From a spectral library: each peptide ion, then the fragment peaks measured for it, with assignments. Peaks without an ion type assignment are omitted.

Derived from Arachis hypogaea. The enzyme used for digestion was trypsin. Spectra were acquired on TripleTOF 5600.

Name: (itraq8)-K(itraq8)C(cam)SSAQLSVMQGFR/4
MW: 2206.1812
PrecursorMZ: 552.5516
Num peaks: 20
158.09 40 y1-NH3
175.12 50 y1
305.16 15 y2-NH3
490.24 20 y4-NH3
492.78 20 b3++
507.27 57 y4
536.32 27 b4++
638.31 100 y5
692.41 14 b7++
726.91 18 b8-H2O++
737.37 55 y6
737.50 51 b1
824.41 44 y7
869.55 13 a2
897.55 23 b2
937.48 14 y8
1053.58 40 b4-H2O
1124.62 17 b5-H2O
1142.64 37 b5
1453.78 14 b8-NH3
Probability correct: 0.99

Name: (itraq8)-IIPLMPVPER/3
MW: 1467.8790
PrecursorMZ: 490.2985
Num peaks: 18
104.05 11 Imm-M
158.09 5 y1-NH3
175.12 32 y1
287.13 6 y2-NH3
304.16 3 y2
384.19 36 y3-NH3
390.30 18 a1
401.21 37 y3
418.29 100 b1
500.27 5 y4
531.37 63 b2
580.32 4 y5-NH3
597.34 68 y5
628.43 7 b3
728.37 9 y6
741.52 16 b4
841.45 5 y7
938.52 4 y8
Probability correct: 0.99